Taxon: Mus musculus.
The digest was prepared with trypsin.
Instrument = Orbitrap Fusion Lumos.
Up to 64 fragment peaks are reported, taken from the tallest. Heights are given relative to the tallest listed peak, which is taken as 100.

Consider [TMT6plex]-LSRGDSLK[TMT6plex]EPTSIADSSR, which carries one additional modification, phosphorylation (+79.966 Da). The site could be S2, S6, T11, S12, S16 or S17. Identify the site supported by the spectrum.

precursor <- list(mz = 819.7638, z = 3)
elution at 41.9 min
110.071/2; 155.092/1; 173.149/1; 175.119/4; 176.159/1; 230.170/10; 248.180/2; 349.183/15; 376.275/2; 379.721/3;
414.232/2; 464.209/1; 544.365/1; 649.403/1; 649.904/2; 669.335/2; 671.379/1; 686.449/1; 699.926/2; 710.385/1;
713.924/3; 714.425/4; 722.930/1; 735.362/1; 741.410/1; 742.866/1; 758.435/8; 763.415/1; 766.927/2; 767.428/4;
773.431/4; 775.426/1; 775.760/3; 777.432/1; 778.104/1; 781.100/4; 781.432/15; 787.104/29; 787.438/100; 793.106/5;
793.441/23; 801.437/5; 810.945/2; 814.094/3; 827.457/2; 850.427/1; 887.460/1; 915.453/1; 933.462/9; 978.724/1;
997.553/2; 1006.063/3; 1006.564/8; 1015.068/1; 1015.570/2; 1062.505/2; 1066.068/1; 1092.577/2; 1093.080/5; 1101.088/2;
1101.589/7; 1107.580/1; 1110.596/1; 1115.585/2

S6 fits b5++ at 379.721, b5 at 758.435 and y13++ at 850.427; the alternative, S2, fails to. The evidence from y12++ at 766.927, y9 at 933.462 and y10 at 1062.505 fits S6 and not T11. S6, not S12, is consistent with y12++ at 766.927, y9 at 933.462 and y10 at 1062.505. The answer is S6, corresponding to [TMT6plex]-LSRGDS[Phospho]LK[TMT6plex]EPTSIADSSR.

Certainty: 99%
Fragment ions: y1 +R (175.119); y3 +SS (349.183); y4 +D (464.209); y7 +SIA (735.362); y9 +PT (933.462); y10 +E (1062.505); y11++ +K[TMT6plex] (710.385); y12++ +L (766.927); y13++ +S[Phospho] (850.427); b5 (758.435); b5++ (379.721); y9-H2O (915.453); y13-H3PO4++ (801.437); y15-H3PO4++ (887.460); b5-NH3 (741.410); b6-H3PO4 (827.457); b6-H3PO4++ (414.232); b8-H3PO4++ (649.403); b9-H3PO4++ (713.924); b15-H3PO4++ (1006.063); p-H3PO4+++ (787.104); p-NH3+++ (814.094); intact tag (230.170); b9-H3PO4++ isotope (714.425); b15-H3PO4++ isotope (1006.564)